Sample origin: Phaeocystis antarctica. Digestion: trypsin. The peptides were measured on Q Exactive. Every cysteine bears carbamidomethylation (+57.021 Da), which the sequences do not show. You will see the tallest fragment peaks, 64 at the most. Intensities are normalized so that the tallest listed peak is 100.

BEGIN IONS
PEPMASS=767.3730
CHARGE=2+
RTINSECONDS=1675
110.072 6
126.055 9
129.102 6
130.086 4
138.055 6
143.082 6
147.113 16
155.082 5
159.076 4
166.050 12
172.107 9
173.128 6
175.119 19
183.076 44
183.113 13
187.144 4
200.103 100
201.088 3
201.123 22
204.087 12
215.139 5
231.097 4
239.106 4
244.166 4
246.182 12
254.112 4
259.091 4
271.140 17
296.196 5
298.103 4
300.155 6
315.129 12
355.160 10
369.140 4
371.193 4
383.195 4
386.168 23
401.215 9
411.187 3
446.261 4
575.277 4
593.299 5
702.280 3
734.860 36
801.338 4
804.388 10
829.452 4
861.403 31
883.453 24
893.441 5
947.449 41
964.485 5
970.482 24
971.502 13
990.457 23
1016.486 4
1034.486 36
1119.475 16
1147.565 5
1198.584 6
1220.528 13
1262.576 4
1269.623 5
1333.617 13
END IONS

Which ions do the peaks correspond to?
y1 at 175.119, y3 at 401.215, y5 at 575.277, y8 at 804.388, y9 at 861.403, y10 at 990.457, y11 at 1119.475, y12 at 1220.528, y13 at 1333.617, b2 at 201.123, b2-H2O at 183.113, b3-H2O at 296.196, a2 at 173.128, EGGA internal at 315.129

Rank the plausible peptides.
VTLTEEGGATSSPER 0.99
Probably mixed in: AQADISPEQM[+15.9949]AEVK/2 at m/z 766.87, with y1 at 147.113, b2 at 200.103, y2 at 246.182, b3 at 271.140, b4 at 386.168, y4 at 446.261, y5 at 593.299, y8 at 947.449, y9 at 1034.486, y10 at 1147.565